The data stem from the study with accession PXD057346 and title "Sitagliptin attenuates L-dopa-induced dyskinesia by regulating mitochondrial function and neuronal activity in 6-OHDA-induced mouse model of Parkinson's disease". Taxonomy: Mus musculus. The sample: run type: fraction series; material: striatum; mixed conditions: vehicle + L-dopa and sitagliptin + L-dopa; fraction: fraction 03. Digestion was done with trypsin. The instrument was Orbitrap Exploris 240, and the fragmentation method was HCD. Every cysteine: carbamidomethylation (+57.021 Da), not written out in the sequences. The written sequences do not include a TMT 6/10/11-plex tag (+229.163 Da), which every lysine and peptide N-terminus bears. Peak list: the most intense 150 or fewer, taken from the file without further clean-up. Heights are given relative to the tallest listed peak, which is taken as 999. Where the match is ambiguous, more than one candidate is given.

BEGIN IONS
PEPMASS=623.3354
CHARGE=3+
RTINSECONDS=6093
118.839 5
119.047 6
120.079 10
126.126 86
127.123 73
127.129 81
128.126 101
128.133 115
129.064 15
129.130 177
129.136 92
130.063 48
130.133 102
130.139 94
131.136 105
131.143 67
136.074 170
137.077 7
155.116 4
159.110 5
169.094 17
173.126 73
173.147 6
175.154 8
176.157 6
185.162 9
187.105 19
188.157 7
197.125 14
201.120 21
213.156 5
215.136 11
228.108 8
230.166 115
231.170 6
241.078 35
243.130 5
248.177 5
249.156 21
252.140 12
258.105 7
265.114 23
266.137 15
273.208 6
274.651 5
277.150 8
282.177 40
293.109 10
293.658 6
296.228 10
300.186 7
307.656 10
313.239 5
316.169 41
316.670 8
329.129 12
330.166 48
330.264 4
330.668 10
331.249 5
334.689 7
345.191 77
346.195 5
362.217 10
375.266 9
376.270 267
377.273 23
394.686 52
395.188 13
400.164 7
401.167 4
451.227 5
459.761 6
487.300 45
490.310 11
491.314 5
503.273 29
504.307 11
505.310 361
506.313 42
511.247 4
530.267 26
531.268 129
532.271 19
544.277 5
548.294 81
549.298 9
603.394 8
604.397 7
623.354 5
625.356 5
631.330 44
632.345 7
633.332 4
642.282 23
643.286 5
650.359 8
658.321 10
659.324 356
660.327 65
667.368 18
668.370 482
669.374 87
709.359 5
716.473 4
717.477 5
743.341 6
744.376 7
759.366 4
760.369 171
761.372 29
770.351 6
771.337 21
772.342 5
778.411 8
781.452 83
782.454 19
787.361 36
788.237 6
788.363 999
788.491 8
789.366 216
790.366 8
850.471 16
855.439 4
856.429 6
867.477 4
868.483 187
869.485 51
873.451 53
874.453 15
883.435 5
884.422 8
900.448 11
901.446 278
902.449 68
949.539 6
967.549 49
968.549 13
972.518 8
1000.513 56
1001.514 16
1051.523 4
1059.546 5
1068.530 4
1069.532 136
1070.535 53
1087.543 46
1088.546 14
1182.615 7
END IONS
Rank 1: DWQEIVSLYEK
Match confidence: 99%
Precursor mass error: -15.5 ppm; Share of listed intensity explained: 88%; Bond coverage: 10 of 10; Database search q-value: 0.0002; Precursor neutral mass: 1866.984 Da; Order not fixed by the main ion series: none
Fragment ions:
mz,ion
376.27,y1
505.31,y2
668.37,y3
334.69,y3^2
781.45,y4
868.48,y5
967.55,y6
345.19,b1
531.27,b2
659.32,b3
788.36,b4
901.45,b5
1000.51,b6
1087.54,b7
487.30,y2-18
650.36,y3-18
850.47,y5-18
949.54,y6-18
770.35,b4-18
771.34,b4-17
883.44,b5-18
884.42,b5-17
1069.53,b7-18
1182.62,b8-18
503.27,a2
631.33,a3
760.37,a4
873.45,a5
972.52,a6
1059.55,a7
159.11,VS-28 internal
169.09,VS-18 internal
173.13,SL-28 internal
185.16,IV-28 internal
187.11,VS internal
201.12,SL internal
213.16,IV internal
215.14,EI-28 internal
243.13,EI internal
249.16,LY-28 internal
258.11,QE internal
265.11,YE-28 internal
277.15,LY internal
282.18,IVS-18 internal
293.11,YE internal
300.19,IVS internal
136.07,imm(Y)
230.17,whole tag
126.13,tag reporter
127.12,tag reporter
127.13,tag reporter
128.13,tag reporter
128.13,tag reporter
129.13,tag reporter
129.14,tag reporter
130.13,tag reporter
130.14,tag reporter
131.14,tag reporter
131.14,tag reporter
137.08,imm(Y) isotope
231.17,whole tag isotope
346.20,b1 isotope
377.27,y1 isotope
506.31,y2 isotope
532.27,b2 isotope
660.33,b3 isotope
669.37,y3 isotope
761.37,a4 isotope
772.34,b4-17 isotope
782.45,y4 isotope
789.37,b4 isotope
790.37,b4 2nd isotope
869.49,y5 isotope
874.45,a5 isotope
902.45,b5 isotope
968.55,y6 isotope
1001.51,b6 isotope
1070.54,b7-18 isotope
1088.55,b7 isotope